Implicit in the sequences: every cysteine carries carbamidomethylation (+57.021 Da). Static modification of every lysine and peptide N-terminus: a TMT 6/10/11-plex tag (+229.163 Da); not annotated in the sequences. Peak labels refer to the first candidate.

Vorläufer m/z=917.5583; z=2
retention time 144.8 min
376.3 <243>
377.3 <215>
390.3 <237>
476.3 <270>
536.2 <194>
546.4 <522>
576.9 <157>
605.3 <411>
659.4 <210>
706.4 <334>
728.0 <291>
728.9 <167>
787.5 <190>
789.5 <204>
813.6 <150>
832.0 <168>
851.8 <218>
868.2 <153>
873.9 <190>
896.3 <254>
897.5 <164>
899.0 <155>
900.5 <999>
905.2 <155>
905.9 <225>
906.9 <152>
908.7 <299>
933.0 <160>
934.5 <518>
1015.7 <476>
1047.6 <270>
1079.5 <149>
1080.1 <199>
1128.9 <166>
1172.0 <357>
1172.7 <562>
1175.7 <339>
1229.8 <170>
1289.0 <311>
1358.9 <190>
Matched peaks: 376.3 [y1 +K]; 546.4 [y3 +GL]; 659.4 [y4 +I]; 787.5 [y5 +Q]; 900.5 [y6 +L]; 1015.7 [y7 +D]; 1128.9 [y8 +I]; 1229.8 [y9 +T]; 1358.9 [y10 +E]; 476.3 [b2 +FV]; 605.3 [b3 +E]; 706.4 [b4 +T]; 934.5 [b6 +ID]; 1047.6 [b7 +L]; 1175.7 [b8 +Q]; 908.7 [prec-H2O²⁺]
Ranking:
  FVETIDLQIGLK (confidence 99%)
Elemental formula: C80[13C]8H146N16[15N]2O23
Calculated mass: 1833.1017 Da
Error: +0.2 ppm
Backbone bonds with an ion: 9 of 11
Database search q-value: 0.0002
Neutral mass: 1833.102 Da

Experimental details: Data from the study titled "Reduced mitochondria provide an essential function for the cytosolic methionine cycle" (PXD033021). Sample origin: Paratrimastix pyriformis. Recorded for this sample: material: cells; tmt channels: differential centrifugation subcellular fractions (LOPIT). Peptides were produced with trypsin as the protease. The instrument in this experiment was Orbitrap Fusion; ions were fragmented by CID. Expect fragment mass errors of up to 0.5 m/z.